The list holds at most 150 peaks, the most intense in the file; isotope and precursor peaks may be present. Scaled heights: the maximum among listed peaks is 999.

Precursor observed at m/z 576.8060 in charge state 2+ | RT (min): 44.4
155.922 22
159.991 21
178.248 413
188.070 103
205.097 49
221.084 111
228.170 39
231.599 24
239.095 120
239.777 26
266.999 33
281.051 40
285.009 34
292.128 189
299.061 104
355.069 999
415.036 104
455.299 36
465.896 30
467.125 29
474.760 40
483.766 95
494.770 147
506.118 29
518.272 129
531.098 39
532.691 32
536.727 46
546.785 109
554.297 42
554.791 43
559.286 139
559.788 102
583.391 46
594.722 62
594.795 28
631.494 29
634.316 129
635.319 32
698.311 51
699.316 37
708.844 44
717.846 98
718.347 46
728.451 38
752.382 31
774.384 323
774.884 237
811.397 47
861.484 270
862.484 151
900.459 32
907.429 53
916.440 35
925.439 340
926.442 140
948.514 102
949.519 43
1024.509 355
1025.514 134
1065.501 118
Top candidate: KVNLKYDSW
ID confidence: 0.99
Mods: none; Chemical formula: C54H81N13O15; Theoretical neutral mass: 1151.5975 Da; Error: -0.1 ppm; Bond coverage: 7 of 8; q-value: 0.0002; Organism: Homo sapiens; Residues the ladder does not order: Y6-D7
Peak assignments:
- y1, 205.097
- b2, 228.170
- y2, 292.128
- b4, 455.299
- b8^2+, 474.760
- b5, 583.391
- y5, 698.311
- y5 13C, 699.316
- b6-H2O, 728.451
- y6, 811.397
- b7, 861.484
- b7 13C, 862.484
- y7-H2O, 907.429
- y7, 925.439
- y7 13C, 926.442
- b8, 948.514
- b8 13C, 949.519
- y8, 1024.509
- y8 13C, 1025.514

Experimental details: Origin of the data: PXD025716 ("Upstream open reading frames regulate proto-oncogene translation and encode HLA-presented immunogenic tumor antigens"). Sample from Homo sapiens. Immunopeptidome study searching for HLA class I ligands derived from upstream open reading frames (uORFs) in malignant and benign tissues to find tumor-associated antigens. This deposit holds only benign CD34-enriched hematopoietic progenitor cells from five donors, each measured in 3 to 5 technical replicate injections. Recorded for this sample: material: CD34-enriched hematopoietic progenitor cells from mobilized blood; clinical group: benign (no hematological malignancy); extract: HLA class I peptides (W6/32 immunoaffinity); method: nano-LC-MS/MS, Orbitrap Fusion Lumos, CID, positive. The peptides were measured without protease digestion. Method used for fragmentation: CID.